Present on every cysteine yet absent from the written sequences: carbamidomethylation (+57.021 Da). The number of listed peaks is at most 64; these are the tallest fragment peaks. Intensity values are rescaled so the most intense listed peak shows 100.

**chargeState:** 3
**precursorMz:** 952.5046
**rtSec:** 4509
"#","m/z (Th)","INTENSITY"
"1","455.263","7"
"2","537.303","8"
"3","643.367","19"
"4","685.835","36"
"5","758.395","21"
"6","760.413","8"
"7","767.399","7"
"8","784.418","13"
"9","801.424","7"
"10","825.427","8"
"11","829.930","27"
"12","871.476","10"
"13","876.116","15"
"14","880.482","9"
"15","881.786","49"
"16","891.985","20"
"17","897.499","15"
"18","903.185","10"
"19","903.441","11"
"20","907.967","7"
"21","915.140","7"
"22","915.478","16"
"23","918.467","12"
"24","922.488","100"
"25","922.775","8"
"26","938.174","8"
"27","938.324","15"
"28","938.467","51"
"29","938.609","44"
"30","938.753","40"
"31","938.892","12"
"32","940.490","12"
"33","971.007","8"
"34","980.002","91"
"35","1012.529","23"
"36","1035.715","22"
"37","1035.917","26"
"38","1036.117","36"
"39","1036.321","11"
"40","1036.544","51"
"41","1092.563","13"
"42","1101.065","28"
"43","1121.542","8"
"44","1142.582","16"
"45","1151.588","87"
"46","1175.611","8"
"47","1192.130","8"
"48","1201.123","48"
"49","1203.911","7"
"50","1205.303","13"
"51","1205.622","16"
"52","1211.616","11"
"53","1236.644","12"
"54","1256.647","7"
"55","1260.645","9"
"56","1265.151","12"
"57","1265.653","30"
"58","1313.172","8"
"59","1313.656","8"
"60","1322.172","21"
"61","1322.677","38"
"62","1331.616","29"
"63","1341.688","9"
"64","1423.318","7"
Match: IVNGAVTELDGKPVSEFDLIDHFIAR - 99%
Modified residues: none
Elemental formula: C129H203N33O40
Precursor mass error: +1.9 ppm
Bonds covered: 13 of 25
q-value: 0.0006
Observed mass: 2854.492 Da
Order not fixed by the main ion series: I1-V2, G11-K12, P13-L19, H22-R26
Interpreted peaks: 455.263 is b5, 537.303 is b6-NH3, 643.367 is y5, 758.395 is y6, 767.399 is b8-NH3, 784.418 is b8, 829.930 is y14++, 871.476 is y7, 880.482 is b9-NH3, 881.786 is y24+++, 897.499 is b9, 922.488 is y16++, 980.002 is y17++, 1012.529 is b10, 1036.544 is y18++, 1101.065 is y19++, 1142.582 is y20-H2O++, 1151.588 is y20++, 1201.123 is y21++, 1236.644 is y22++, 1256.647 is y23-NH3++, 1265.151 is y23++, 1265.653 is y23++ isotope, 1313.172 is y24-H2O++, 1313.656 is y24-NH3++, 1322.172 is y24++, 1322.677 is y24++ isotope

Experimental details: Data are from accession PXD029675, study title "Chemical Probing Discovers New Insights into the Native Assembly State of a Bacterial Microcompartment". Sample: Salmonella enterica subsp. enterica serovar Typhimurium str. LT2. Experimental condition: strain: LT2; treatment: DSSO cross-linker. The digest was prepared with trypsin. Mass spectrometer: Orbitrap Fusion Lumos. Fragmentation method: CID.